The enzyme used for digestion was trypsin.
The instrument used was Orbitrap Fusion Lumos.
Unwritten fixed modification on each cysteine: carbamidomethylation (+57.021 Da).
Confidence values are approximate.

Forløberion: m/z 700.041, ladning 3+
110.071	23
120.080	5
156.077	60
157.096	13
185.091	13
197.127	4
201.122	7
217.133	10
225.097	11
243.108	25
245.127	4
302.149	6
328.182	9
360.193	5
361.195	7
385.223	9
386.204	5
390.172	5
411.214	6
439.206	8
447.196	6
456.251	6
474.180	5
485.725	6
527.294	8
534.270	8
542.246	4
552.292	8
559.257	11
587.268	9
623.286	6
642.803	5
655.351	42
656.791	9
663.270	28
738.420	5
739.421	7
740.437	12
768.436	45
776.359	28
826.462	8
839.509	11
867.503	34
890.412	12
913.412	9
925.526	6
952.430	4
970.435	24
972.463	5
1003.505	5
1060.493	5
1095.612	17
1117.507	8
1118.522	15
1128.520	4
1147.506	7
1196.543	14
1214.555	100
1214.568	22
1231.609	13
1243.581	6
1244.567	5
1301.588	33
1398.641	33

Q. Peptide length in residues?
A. A total of 18 residues.

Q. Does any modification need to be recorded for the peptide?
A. No, none.

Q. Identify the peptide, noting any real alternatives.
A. RGELAQLVIDLNNQMQQK - 0.99

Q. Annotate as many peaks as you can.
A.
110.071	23 unassigned
120.080	5 unassigned
156.077	60 unassigned
157.096	13 unassigned
185.091	13 unassigned
197.127	4 unassigned
201.122	7 unassigned
217.133	10 unassigned
225.097	11 unassigned
243.108	25 unassigned
245.127	4 unassigned
302.149	6 unassigned
328.182	9 b6++
360.193	5 unassigned
361.195	7 unassigned
385.223	9 unassigned
386.204	5 y3-NH3+
390.172	5 unassigned
411.214	6 unassigned
439.206	8 unassigned
447.196	6 unassigned
456.251	6 b4+
474.180	5 unassigned
485.725	6 unassigned
527.294	8 b5+
534.270	8 y4+
542.246	4 unassigned
552.292	8 unassigned
559.257	11 unassigned
587.268	9 unassigned
623.286	6 unassigned
642.803	5 unassigned
655.351	42 b6+
656.791	9 unassigned
663.270	28 unassigned
738.420	5 unassigned
739.421	7 unassigned
740.437	12 a7+
768.436	45 b7+
776.359	28 unassigned
826.462	8 unassigned
839.509	11 a8+
867.503	34 b8+
890.412	12 y7+
913.412	9 unassigned
925.526	6 unassigned
952.430	4 unassigned
970.435	24 unassigned
972.463	5 unassigned
1003.505	5 y8+
1060.493	5 unassigned
1095.612	17 b10+
1117.507	8 unassigned
1118.522	15 y9+
1128.520	4 unassigned
1147.506	7 unassigned
1196.543	14 unassigned
1214.555	100 unassigned
1214.568	22 y10-NH3+
1231.609	13 y10+
1243.581	6 unassigned
1244.567	5 unassigned
1301.588	33 unassigned
1398.641	33 unassigned

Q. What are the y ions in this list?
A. y4, y7, y8, y9 and y10.

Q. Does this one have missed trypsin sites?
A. The number of missed sites is 1: after R1.

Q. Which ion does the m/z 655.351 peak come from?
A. m/z 655.351 is identified as b6+, representing the first 6 residues (RGELAQ), charge 1+.

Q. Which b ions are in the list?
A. b4, b5, b6, b7, b8 and b10.